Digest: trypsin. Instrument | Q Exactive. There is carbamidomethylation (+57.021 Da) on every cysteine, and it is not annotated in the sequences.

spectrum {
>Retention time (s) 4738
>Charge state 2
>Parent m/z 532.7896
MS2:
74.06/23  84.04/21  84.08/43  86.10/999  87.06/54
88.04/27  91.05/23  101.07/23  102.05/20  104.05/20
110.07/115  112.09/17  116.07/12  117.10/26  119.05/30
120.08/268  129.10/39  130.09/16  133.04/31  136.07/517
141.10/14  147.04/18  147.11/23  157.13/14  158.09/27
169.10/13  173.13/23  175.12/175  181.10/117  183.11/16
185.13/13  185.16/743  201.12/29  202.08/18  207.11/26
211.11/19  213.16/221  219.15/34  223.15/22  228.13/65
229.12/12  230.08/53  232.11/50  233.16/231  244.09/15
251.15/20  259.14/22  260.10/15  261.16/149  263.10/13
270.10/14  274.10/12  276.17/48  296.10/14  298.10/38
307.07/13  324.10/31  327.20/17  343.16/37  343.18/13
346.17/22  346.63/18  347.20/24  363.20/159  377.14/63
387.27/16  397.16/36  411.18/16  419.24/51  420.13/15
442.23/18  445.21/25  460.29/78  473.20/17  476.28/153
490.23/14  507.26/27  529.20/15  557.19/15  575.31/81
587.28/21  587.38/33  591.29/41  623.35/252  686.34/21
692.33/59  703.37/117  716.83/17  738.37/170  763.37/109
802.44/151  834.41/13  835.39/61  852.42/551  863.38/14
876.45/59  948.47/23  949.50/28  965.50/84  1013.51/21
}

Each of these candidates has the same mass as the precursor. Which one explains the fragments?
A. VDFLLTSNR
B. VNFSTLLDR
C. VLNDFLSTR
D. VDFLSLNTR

The answer is VLNDFLSTR, option C. Matched ions (b and y): 2 for A, 2 for B, 11 for C and 3 for D.

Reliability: 99%
Annotation: 175.12 -> y1, 276.17 -> y2, 363.20 -> y3, 476.28 -> y4, 623.35 -> y5, 738.37 -> y6, 852.42 -> y7, 965.50 -> y8, 213.16 -> b2, 327.20 -> b3, 442.23 -> b4, 158.09 -> y1-NH3, 259.14 -> y2-NH3, 346.17 -> y3-NH3, 834.41 -> y7-H2O, 835.39 -> y7-NH3, 948.47 -> y8-NH3, 185.16 -> a2, 173.13 -> int. LS-CO, 183.11 -> int. LS-H2O, 201.12 -> int. LS, 202.08 -> int. ND-CO, 228.13 -> int. LN, 230.08 -> int. ND, 233.16 -> int. FL-CO, 261.16 -> int. FL, 263.10 -> int. DF, 343.16 -> int. LND, 377.14 -> int. NDF, 490.23 -> int. LNDF, 74.06 -> immonium T, 86.10 -> immonium L/I, 87.06 -> immonium N, 88.04 -> immonium D, 112.09 -> immonium R-NH3, 120.08 -> immonium F